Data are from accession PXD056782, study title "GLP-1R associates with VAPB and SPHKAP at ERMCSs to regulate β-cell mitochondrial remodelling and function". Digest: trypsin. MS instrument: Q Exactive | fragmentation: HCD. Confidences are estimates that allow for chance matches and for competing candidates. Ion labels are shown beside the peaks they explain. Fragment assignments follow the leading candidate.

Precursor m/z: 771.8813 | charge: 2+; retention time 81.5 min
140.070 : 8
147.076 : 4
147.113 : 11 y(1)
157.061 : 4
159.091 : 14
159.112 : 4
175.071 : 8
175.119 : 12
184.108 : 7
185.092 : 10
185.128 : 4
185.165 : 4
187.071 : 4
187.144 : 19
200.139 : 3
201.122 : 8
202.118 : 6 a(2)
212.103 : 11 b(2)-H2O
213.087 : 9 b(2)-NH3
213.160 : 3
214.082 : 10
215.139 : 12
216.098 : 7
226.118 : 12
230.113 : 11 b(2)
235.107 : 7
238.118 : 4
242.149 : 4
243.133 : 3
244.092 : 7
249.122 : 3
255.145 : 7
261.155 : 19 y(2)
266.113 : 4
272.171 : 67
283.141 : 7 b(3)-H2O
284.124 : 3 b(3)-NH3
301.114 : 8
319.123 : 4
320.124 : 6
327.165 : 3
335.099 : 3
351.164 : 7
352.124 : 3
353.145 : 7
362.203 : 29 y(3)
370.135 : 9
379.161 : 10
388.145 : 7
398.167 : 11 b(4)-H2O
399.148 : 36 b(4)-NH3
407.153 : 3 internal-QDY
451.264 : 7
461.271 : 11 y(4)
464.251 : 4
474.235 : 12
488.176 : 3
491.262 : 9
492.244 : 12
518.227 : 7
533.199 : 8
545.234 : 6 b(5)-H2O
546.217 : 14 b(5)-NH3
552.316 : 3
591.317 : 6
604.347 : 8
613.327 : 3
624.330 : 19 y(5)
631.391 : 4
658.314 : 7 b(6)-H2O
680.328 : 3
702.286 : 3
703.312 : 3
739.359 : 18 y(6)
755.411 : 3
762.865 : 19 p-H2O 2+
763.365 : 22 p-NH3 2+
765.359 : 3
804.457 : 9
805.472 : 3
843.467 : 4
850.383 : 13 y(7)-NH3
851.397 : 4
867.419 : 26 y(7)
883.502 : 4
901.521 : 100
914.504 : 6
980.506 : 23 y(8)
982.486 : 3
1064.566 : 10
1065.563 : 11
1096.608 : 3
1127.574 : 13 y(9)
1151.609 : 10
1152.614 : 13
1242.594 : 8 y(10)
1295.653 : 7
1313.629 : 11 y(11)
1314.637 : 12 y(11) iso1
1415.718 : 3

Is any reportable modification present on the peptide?
No.

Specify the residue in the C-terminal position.
Lysine, K.

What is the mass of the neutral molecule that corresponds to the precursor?
The neutral mass is 1541.748 Da, from (m/z − 1.00728) × 2.

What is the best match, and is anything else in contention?
QTADFLQDYVTNK
Confidence in the match: good
Other candidates: nothing close

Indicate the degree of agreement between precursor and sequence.
theoretical_mz=771.8754; error=+7.7 ppm.